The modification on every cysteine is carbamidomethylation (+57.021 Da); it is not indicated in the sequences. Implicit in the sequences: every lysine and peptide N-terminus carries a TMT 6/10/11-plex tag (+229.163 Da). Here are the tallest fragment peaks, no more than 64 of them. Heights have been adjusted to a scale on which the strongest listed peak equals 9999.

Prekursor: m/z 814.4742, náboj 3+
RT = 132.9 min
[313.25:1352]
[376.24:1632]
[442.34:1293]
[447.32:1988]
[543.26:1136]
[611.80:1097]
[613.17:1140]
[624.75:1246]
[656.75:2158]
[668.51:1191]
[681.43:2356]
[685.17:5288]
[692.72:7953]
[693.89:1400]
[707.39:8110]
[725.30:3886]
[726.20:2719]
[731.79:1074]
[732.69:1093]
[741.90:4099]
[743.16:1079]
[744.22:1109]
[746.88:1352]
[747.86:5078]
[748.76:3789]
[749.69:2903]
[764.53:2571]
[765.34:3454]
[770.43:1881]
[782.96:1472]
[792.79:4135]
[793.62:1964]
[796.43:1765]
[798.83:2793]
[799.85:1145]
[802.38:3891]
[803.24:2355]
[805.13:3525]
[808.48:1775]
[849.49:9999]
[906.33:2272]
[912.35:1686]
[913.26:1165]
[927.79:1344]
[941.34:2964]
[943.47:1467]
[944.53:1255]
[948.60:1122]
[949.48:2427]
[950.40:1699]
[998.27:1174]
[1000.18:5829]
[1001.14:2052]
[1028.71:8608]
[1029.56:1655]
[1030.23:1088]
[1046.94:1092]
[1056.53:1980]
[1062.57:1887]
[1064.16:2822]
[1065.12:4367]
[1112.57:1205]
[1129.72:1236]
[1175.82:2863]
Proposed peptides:
  NLITVYELHTPEELLAK, probability 0.98
Modified residues: only the fixed ones
Molecular formula: C107[13C]8H187N23[15N]2O32
Share of listed intensity explained: 23%
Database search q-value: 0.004
Protein match: Glucosamine-6-phosphate deaminase (PAPYR_5649, A0ABQ8UHG3)
Residues: 563-579
Matched peaks:
376.24	y1
447.32	y2
802.38	y5
1028.71	y7
1129.72	y8
770.43	b5
1062.57	b7
1175.82	b8
707.39	b10++
998.27	b15++
803.24	y5 isotope
1029.56	y7 isotope

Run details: Species sampled: Paratrimastix pyriformis. Proteins were proteolysed with trypsin. Instrument: Orbitrap Fusion (fragmentation by CID). MS2 resolution: low (0.5 m/z tolerance).